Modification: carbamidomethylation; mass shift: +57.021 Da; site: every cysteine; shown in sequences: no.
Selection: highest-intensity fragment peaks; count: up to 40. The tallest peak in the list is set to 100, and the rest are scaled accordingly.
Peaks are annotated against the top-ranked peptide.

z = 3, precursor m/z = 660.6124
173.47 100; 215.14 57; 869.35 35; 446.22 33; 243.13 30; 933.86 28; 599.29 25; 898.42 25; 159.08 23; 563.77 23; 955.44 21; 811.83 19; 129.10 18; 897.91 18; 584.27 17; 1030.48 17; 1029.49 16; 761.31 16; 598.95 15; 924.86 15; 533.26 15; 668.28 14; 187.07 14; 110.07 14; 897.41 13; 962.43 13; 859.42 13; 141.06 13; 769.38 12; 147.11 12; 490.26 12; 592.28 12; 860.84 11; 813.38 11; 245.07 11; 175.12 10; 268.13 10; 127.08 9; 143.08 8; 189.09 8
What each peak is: 147.11 y1 +K, 446.22 y4 +PSD, 533.26 y5 +S, 962.43 y9, 668.28 y12(2+) +EDE, 761.31 y14(2+) +GE, 811.83 y15(2+) +T, 869.35 y16(2+) +D, 933.86 y17(2+) +E, 243.13 b2 +IE, 129.10 y1-18, 860.84 y16-17(2+), 924.86 y17-18(2+), 215.14 a2
Suggested sequence: IEDTGEEDEDGEKSPSDK
Estimated confidence: 0.99
Modified residues: none | Calculated mass: 1978.8127 Da | Error: +1.3 ppm | Matched intensity: 40% | Cleavages seen: 9 of 17 | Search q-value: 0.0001

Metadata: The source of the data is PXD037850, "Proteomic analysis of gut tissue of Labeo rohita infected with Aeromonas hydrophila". Derived from Labeo rohita. Recorded for this sample: material: intestine tissue; treatment: vehicle (PBS injection); time: 48 hours post infection. Digestion was done with trypsin. Setup: Orbitrap Fusion, HCD.